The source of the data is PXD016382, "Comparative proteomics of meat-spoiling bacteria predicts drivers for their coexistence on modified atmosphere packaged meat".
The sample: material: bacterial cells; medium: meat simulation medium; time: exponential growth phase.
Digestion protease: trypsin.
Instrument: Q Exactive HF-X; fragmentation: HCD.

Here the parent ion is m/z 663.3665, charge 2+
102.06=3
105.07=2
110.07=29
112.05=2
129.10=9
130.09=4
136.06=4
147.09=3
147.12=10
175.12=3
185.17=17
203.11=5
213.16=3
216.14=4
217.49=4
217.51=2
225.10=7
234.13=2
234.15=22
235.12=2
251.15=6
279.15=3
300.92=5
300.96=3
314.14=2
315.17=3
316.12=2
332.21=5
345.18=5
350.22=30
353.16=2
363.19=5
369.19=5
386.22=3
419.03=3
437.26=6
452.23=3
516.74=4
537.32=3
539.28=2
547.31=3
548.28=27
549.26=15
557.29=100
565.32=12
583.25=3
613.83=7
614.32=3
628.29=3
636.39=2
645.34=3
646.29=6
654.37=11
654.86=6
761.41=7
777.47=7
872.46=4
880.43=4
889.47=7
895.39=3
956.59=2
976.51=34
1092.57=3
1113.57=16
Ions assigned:
147.12 y1
234.15 y2
363.19 y3
549.26 y5
761.41 y7
889.47 y8
976.51 y9
1113.57 y10
557.29 y10(2+)
613.83 y11(2+)
213.16 b2
350.22 b3
437.26 b4
565.32 b5
777.47 b7
129.10 y1-H2O
130.09 y1-NH3
216.14 y2-H2O
345.18 y3-H2O
332.21 b3-H2O
547.31 b5-H2O
548.28 b5-NH3
185.17 a2
537.32 a5
654.37 p-H2O(2+)
654.86 p-NH3(2+)
225.10 int. HS
251.15 int. IH
315.17 int. SQV
316.12 int. GEE
353.16 int. HSQ
452.23 int. HSQV
102.06 immonium E
110.07 immonium H
Interpretation: VIHSQVIGEESK, 99%
Modified residues: none; Formula: C57H96N16O20; Error: +14.9 ppm; Bond coverage: 9 of 11; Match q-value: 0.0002; Protein match: Porphobilinogen deaminase (hemC, A0A1D2LKC4); Precursor neutral mass: 1324.718 Da; Order not fixed by the main ion series: V6-I7, G8-E9